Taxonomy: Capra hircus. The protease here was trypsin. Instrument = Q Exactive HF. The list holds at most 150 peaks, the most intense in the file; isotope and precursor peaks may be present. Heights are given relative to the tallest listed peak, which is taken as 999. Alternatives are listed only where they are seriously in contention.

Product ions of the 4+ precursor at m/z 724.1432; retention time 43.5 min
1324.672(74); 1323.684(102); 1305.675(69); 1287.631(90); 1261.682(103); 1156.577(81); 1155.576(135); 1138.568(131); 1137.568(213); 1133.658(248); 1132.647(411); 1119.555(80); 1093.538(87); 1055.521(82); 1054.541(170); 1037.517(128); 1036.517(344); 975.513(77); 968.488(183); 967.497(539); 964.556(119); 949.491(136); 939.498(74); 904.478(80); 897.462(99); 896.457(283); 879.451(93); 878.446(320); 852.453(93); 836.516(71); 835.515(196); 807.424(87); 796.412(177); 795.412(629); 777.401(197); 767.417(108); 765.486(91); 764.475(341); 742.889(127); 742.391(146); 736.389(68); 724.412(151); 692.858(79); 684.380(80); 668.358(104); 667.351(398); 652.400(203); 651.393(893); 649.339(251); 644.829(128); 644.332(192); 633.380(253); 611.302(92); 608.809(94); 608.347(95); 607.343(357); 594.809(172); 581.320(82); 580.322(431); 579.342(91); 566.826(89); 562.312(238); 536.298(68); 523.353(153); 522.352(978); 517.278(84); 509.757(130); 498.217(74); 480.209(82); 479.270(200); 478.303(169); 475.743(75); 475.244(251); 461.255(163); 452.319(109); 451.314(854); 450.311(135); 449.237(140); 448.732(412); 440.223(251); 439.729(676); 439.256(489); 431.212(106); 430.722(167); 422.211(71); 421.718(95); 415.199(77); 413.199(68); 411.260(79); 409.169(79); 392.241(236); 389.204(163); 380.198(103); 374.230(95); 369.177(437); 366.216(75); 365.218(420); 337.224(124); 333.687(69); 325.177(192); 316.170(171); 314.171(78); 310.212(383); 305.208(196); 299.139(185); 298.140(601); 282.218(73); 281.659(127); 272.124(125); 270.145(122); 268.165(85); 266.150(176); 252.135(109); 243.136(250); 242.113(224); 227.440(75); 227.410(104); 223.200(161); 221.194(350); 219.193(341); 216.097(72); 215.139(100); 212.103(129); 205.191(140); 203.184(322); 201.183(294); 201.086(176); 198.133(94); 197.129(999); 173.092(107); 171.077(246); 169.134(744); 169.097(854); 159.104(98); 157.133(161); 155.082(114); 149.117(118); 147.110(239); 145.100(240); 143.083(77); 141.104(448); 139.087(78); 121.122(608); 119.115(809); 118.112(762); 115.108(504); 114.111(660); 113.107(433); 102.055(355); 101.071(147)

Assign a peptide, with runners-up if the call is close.
#1 (itraq8)-SSTSQTASTPAPVIEPAEAIEAK(itraq8) (confidence 99%)

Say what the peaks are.
101.071  imm. Q
102.055  imm. E
113.107  reporter
114.111  reporter
115.108  reporter
118.112  reporter
119.115  reporter
121.122  reporter
252.135  int. TPA-H2O
266.150  int. PAP
268.165  int. APV
270.145  int. TPA
272.124  int. AEA
298.140  int. EPA
305.208  cleaved tag
310.212  int. PVI
314.171  int. EAI
365.218  int. PAPV
369.177  int. PAEA
374.230  y4-NH3(2+)
392.241  b1
439.256  int. PVIE
451.314  y1
452.319  y1 isotope
478.303  int. PAPVI
479.270  b2
522.352  y2
523.353  y2 isotope
562.312  b3-H2O
566.826  y8(2+)
580.322  b3
581.320  b3 isotope
607.343  int. PAPVIE
608.347  int. PAPVIE isotope
611.302  int. PAEAIE
633.380  y3-H2O
649.339  b4-H2O
651.393  y3
652.400  y3 isotope
667.351  b4
668.358  b4 isotope
764.475  y4
767.417  a5
777.401  b5-H2O
795.412  b5
796.412  b5 isotope
835.515  y5
836.516  y5 isotope
878.446  b6-H2O
879.451  b6-H2O isotope
896.457  b6
897.462  b6 isotope
939.498  a7
949.491  b7-H2O
964.556  y6
967.497  b7
1036.517  b8-H2O
1037.517  b8-H2O isotope
1054.541  b8
1132.647  y8
1133.658  y8 isotope
1137.568  b9-H2O
1138.568  b9-H2O isotope
1155.576  b9
1156.577  b9 isotope
1261.682  y9